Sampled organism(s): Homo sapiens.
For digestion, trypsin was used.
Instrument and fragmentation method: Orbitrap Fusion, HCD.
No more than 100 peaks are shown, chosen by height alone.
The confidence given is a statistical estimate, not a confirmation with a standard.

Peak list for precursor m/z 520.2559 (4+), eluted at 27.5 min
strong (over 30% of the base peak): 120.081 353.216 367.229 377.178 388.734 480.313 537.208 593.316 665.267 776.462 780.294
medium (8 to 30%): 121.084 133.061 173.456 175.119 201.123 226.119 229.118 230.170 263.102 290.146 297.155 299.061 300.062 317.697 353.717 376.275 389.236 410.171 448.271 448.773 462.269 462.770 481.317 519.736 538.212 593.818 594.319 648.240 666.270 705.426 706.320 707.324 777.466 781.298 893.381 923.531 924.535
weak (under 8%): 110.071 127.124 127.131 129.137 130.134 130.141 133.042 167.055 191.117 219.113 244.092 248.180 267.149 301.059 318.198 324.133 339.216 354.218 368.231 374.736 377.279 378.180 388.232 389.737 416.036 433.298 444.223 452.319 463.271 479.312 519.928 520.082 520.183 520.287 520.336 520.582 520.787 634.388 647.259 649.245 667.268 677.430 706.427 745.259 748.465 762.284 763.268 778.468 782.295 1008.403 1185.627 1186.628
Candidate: [TMT6plex]-HIPGAAFFDIDQC[Carbamidomethyl]SDR
Confidence: firm, 99%
Molecular formula: C88[13C]4H137N24[15N]O28S
Monoisotopic mass: 2076.9890 Da
Matched intensity: 83%
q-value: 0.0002
Protein: 3-mercaptopyruvate sulfurtransferase (MPST, P25325)
Protein positions: 53-68
Order not fixed by the main ion series: P3-G4
Interpreted peaks: 175.119 (y1), 290.146 (y2), 377.178 (y3), 537.208 (y4), 665.267 (y5), 780.294 (y6), 893.381 (y7), 1008.403 (y8), 367.229 (b1), 480.313 (b2), 634.388 (b4), 317.697 (b4(2+)), 705.426 (b5), 353.216 (b5(2+)), 776.462 (b6), 388.734 (b6(2+)), 923.531 (b7), 462.269 (b7(2+)), 1185.627 (b9), 593.316 (b9(2+)), 647.259 (y5-H2O), 648.240 (y5-NH3), 324.133 (y5-H2O(2+)), 762.284 (y6-H2O), 763.268 (y6-NH3), 452.319 (a2), 677.430 (a5), 748.465 (a6), 191.117 (internal AF-CO), 201.123 (internal DI-CO), 219.113 (internal AF), 226.119 (internal PGA), 229.118 (internal DI), 244.092 (internal DQ), 263.102 (internal FD), 297.155 (internal PGAA), 410.171 (internal FFD), 444.223 (internal PGAAF), 110.071 (imm H), 120.081 (imm F), 133.042 (imm C(cam)), 230.170 (cleaved tag), 127.124 (reporter), 127.131 (reporter), 129.137 (reporter), 130.134 (reporter), 130.141 (reporter), 121.084 (imm F iso1), 318.198 (b4(2+) iso1), 353.717 (b5(2+) iso1), 354.218 (b5(2+) iso2), 368.231 (b1 iso1), 378.180 (y3 iso1), 389.236 (b6(2+) iso1), 389.737 (b6(2+) iso2), 462.770 (b7(2+) iso1), 463.271 (b7(2+) iso2), 481.317 (b2 iso1), 538.212 (y4 iso1), 593.818 (b9(2+) iso1), 594.319 (b9(2+) iso2), 649.245 (y5-NH3 iso1), 666.270 (y5 iso1), 667.268 (y5 iso2), 706.427 (b5 iso1), 777.466 (b6 iso1), 778.468 (b6 iso2), 781.298 (y6 iso1), 782.295 (y6 iso2), 924.535 (b7 iso1), 1186.628 (b9 iso1)